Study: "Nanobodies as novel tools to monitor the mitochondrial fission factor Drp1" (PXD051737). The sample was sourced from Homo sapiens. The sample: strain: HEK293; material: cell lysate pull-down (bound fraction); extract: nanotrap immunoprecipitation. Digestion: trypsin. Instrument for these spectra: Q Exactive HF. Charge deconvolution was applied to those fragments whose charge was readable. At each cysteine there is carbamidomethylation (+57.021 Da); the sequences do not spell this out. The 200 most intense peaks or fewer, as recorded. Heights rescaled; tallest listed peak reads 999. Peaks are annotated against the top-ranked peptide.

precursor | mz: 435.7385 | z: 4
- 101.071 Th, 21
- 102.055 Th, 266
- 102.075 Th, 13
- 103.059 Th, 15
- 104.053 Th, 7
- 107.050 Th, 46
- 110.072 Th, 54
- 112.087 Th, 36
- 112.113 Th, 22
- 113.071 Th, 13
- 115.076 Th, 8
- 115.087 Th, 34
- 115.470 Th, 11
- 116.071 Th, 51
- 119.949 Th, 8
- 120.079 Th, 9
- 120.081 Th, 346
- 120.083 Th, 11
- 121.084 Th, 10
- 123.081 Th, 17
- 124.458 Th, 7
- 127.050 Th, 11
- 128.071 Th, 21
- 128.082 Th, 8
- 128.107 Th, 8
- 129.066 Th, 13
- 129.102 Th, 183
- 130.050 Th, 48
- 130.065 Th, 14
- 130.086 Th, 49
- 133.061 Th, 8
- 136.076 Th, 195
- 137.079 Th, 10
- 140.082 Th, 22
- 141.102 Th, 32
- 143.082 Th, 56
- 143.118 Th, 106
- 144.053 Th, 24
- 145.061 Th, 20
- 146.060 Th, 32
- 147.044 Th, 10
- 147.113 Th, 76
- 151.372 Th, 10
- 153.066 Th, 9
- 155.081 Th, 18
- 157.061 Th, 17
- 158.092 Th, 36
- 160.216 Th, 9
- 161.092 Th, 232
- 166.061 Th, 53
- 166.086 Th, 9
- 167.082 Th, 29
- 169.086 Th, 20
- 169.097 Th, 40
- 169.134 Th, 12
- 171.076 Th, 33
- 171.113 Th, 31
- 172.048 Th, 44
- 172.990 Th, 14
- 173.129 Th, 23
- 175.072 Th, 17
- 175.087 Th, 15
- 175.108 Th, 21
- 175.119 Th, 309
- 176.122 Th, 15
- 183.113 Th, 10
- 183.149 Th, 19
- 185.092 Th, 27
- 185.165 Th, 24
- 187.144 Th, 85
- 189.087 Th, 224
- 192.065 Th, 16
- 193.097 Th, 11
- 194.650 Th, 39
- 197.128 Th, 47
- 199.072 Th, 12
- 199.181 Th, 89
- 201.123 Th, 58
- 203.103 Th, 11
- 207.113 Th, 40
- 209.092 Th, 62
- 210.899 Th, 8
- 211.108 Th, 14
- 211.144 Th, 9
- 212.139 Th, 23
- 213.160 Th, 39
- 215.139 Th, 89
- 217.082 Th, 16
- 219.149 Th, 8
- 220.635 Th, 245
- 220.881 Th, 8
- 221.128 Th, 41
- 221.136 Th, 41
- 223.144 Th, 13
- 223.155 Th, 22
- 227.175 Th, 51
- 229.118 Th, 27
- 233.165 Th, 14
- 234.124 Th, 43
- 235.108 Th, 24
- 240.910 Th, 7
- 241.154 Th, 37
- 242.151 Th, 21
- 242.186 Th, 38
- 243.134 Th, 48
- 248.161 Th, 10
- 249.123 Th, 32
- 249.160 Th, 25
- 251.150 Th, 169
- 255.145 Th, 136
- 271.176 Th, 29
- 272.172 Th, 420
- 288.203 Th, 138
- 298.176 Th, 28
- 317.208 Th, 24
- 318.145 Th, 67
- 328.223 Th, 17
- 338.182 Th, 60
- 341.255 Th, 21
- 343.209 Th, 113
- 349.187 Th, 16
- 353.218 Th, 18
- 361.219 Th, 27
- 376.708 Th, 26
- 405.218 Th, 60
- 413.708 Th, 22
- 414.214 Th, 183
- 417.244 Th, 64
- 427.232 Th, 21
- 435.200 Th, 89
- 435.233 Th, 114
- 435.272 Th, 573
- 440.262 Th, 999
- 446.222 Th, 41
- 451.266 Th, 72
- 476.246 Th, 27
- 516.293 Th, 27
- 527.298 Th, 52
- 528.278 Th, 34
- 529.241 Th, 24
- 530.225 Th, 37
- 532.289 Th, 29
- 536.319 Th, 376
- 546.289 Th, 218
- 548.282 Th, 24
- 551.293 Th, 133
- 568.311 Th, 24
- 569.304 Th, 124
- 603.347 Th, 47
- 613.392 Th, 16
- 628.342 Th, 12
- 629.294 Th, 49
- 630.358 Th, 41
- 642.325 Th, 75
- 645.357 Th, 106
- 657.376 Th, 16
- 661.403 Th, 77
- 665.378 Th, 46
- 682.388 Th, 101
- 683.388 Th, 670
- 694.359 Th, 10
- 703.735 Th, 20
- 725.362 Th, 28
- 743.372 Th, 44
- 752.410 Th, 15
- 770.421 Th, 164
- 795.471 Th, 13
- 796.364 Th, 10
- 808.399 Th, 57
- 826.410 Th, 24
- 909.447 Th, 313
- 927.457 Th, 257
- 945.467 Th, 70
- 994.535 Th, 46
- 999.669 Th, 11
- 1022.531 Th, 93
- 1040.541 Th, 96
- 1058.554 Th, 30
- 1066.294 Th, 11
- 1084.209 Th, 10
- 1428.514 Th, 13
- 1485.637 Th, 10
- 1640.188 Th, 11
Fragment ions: 175.119 = y1 +R | 272.172 = y2 +P | 343.209 = y3 +A | 440.262 = y4 +P | 220.635 = y4^2 | 569.304 = y5 +E | 682.388 = y6 +I | 795.471 = y7 +L | 251.150 = b2 +IH | 414.214 = b3 +Y | 527.298 = b4 +L | 642.325 = b5 +D | 743.372 = b6 +T | 945.467 = b8 +TT | 1058.554 = b9 +L | 158.092 = y1-17 | 255.145 = y2-17 | 551.293 = y5-18 | 725.362 = b6-18 | 826.410 = b7-18 | 413.708 = b7-18^2 | 927.457 = b8-18 | 1040.541 = b9-18 | 223.155 = a2 | 328.223 = int TLI | 529.241 = int HYLD | 102.055 = E immonium | 110.072 = H immonium | 112.087 = R-17 immonium | 136.076 = Y immonium | 103.059 = E immonium iso1 | 137.079 = Y immonium iso1 | 176.122 = y1 iso1 | 221.136 = y4^2 iso1
Match: IHYLDTTTLIEPAPR
Estimated probability: 0.99
Mods: none
Formula: C79H126N20O24
Calculated mass: 1738.9254 Da
Precursor mass error: -0.3 ppm
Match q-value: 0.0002
Protein match: Crk-like protein (CRKL, P46109)
Residues: 90-104
Taxon: Homo sapiens
Measured neutral mass: 1738.925 Da
Residues whose order the peaks leave open: I1-H2